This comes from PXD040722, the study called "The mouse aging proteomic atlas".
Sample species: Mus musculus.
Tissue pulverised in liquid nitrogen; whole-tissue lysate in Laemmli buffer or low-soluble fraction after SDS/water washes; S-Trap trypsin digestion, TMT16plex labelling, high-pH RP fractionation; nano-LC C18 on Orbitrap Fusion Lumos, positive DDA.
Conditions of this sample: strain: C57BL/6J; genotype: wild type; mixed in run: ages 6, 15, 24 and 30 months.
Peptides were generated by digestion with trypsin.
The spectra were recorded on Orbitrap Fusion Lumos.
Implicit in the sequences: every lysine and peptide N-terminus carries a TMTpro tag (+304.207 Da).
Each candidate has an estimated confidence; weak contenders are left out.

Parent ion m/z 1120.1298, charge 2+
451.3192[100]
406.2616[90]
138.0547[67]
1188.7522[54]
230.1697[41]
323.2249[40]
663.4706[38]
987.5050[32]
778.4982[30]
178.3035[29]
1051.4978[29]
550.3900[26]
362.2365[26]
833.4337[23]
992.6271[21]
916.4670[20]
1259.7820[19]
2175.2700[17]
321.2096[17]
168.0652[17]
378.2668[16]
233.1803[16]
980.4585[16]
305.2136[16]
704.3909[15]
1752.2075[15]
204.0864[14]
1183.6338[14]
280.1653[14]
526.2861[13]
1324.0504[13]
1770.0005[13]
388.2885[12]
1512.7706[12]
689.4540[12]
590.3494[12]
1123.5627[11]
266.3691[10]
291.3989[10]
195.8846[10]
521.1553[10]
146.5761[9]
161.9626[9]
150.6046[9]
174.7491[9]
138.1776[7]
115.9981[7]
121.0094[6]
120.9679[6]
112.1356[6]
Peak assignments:
- 451.3192: y1
- 550.3900: y2
- 663.4706: y3
- 778.4982: y4
- 992.6271: y6
- 1188.7522: y8
- 1259.7820: y9
- 406.2616: b1
- 590.3494: b3
- 704.3909: b4
- 833.4337: b5
- 980.4585: b6
- 1051.4978: b7
- 1770.0005: y14-CH4SO
- 916.4670: b6-CH4SO
- 987.5050: b7-CH4SO
- 1183.6338: b9-CH4SO
- 378.2668: a1
- 526.2861: int. PVTID
- 305.2136: cleaved tag
Ranking:
#1 TPSNEM(+15.99)APVTIDLVK: 0.99
PTMs: oxidation on M6; Molecular formula: C86[13C]14H169N19[15N]4O31S; Precursor error: +1.1 ppm; Share of listed intensity explained: 55%; Cleavages seen: 11 of 14; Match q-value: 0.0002; From protein: PAX3- and PAX7-binding protein 1 (Paxbp1, P58501); Residues: 380-394; Stretches of unproven order: P2-S3, P8-V9, T10-I11